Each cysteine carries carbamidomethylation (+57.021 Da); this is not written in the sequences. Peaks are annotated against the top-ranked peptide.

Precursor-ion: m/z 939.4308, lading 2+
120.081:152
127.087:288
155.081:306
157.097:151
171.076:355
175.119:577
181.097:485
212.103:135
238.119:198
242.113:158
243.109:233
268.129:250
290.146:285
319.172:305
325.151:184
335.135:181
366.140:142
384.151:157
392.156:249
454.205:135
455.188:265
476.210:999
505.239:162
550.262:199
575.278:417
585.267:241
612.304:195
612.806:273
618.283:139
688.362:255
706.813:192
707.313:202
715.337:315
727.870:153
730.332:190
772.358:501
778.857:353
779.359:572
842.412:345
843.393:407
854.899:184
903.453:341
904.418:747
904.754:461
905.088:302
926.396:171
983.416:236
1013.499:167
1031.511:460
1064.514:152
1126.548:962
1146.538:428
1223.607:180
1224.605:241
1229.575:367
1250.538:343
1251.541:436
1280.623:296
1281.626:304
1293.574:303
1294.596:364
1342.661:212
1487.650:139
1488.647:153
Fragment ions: 175.119 (y1 +R), 290.146 (y2 +N(+0.98)), 476.210 (y4 +GE), 575.278 (y5 +V), 688.362 (y6 +L), 903.453 (y8 +SQ), 1031.511 (y10 +GA), 1146.538 (y11 +D), 1293.574 (y12 +M(+15.99)), 1013.499 (y10-H2O), 1229.575 (y12-CH4SO), 1342.661 (y13-CH4SO), 212.103 (b3-H2O), 384.151 (b5-NH3), 454.205 (b6-H2O), 455.188 (b6-NH3), 243.109 (internal AGN)
Suggested sequence: GTAGNALM(+15.99)DGASQLVGEN(+0.98)R
Confidence: good, 90%
Modifications: oxidation on M8 and deamidation on N18 | Chemical formula: C74H124N24O31S | Calculated mass: 1876.8585 Da | Share of listed intensity explained: 30% | Bonds covered: 9 of 18 | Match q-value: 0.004 | Protein match: Fibrinogen beta chain (Fgb, Q8K0E8) | Organism: Mus musculus

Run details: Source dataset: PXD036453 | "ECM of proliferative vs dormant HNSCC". Organisms in this study: Homo sapiens and Mus musculus. Conditions of this sample: strain: HEp3; material: tumor xenograft; health: head and neck squamous cell carcinoma; tumor state: proliferative; extract: decellularized ECM-enriched insoluble fraction. The proteins underwent trypsin digestion. Acquisition instrument: LTQ Orbitrap Velos.